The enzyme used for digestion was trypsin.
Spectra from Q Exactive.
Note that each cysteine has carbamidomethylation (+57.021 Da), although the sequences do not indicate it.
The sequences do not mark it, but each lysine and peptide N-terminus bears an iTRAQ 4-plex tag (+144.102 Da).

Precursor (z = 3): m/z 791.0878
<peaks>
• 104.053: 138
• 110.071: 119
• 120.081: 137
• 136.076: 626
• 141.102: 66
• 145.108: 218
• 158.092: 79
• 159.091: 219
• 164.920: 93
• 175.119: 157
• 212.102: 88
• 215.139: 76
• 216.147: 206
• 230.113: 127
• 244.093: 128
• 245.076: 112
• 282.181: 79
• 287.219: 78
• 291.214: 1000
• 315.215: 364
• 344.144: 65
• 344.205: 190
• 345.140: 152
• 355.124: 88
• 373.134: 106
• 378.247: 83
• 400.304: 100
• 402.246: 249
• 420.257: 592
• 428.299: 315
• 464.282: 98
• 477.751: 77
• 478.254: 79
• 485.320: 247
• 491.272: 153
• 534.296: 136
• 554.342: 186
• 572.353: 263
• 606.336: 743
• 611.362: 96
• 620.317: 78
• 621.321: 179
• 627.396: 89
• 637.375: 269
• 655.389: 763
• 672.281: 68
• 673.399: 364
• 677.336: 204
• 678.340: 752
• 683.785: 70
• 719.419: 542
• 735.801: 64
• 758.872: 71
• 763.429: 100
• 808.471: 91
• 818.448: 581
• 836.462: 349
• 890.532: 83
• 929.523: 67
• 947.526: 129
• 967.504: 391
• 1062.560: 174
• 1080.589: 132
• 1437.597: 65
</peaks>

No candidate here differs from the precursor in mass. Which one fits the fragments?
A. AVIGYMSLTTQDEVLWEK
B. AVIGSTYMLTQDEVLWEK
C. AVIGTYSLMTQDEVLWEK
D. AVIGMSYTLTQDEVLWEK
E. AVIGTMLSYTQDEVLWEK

B: AVIGSTYMLTQDEVLWEK.

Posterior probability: 99%
Fragment annotation:
291.214: y(1)
655.389: b(6)-18
606.336: y(3)
136.076: imm(Y)
420.257: y(2)
818.448: b(7)-18
719.419: y(4)
967.504: b(8)
315.215: b(2)
673.399: b(6)
836.462: b(7)
428.299: b(3)
572.353: b(5)
402.246: y(2)-18
485.320: b(4)
159.091: imm(W)
145.108: tag ion
216.147: b(1)
554.342: b(5)-18
1062.560: y(7)
345.140: internal TQD
104.053: imm(M)
1080.589: b(9)
947.526: y(6)
244.093: internal QD
230.113: internal TQ
245.076: internal DE
373.134: internal QDE
400.304: a(3)
808.471: a(7)
355.124: internal QDE-18
212.102: internal TQ-18
287.219: a(2)
215.139: internal LT
929.523: y(6)-18
344.144: internal DEV